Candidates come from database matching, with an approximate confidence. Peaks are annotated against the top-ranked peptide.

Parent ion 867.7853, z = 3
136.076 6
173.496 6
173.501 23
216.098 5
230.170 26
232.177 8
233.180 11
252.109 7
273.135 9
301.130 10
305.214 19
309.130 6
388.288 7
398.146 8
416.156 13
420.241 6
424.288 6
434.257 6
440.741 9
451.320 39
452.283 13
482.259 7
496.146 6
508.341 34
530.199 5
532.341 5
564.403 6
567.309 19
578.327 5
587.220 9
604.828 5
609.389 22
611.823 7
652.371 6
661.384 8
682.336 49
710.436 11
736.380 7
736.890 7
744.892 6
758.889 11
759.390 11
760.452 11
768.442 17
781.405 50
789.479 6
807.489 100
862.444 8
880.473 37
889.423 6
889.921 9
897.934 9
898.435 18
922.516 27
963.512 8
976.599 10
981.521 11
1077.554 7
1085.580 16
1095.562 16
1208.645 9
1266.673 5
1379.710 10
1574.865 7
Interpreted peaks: y1 +K[TMTpro] at 451.320; y2 +G at 508.341; y3 +T at 609.389; y4 +T at 710.436; y5 +P at 807.489; y6 +D at 922.516; y7 +Y at 1085.580; y8++ +H at 611.823; b1 +[TMTpro]-F at 452.283; b2 +D at 567.309; b3 +D at 682.336; b4 +V at 781.405; b5 +V at 880.473; b6 +T at 981.521; b7 +N at 1095.562; b8 +L at 1208.645; b10 +GN at 1379.710; b11++ +H at 758.889; b13++ +YD at 897.934; y5-H2O at 789.479; y11-H2O++ at 744.892; b6-H2O at 963.512; b7-H2O at 1077.554; b13-NH3++ at 889.423; a1 at 424.288; int TN at 216.098; int NH at 252.109; int HY-CO at 273.135; int HY at 301.130; int GNH at 309.130; int HYD at 416.156; int NHYD at 530.199; immonium Y at 136.076; tag ion at 305.214; b11++ isotope at 759.390; b13-NH3++ isotope at 889.921; b13++ isotope at 898.435
First choice: [TMTpro]-FDDVVTNLGNHYDPTTGK[TMTpro] (confident)
PTMs: a TMTpro tag on the N-terminus and a TMTpro tag on K18
Elemental formula: C103[13C]14H179N25[15N]4O37
Theoretical neutral mass: 2600.3368 Da
Precursor mass error: -1.0 ppm
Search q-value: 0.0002
Neutral mass: 2600.334 Da
Order not fixed by the main ion series: G9-N10

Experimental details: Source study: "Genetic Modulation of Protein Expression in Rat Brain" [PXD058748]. The analysed material came from Rattus norvegicus. Sample conditions: material: whole brain. Digested with trypsin. Setup: Orbitrap Fusion, HCD.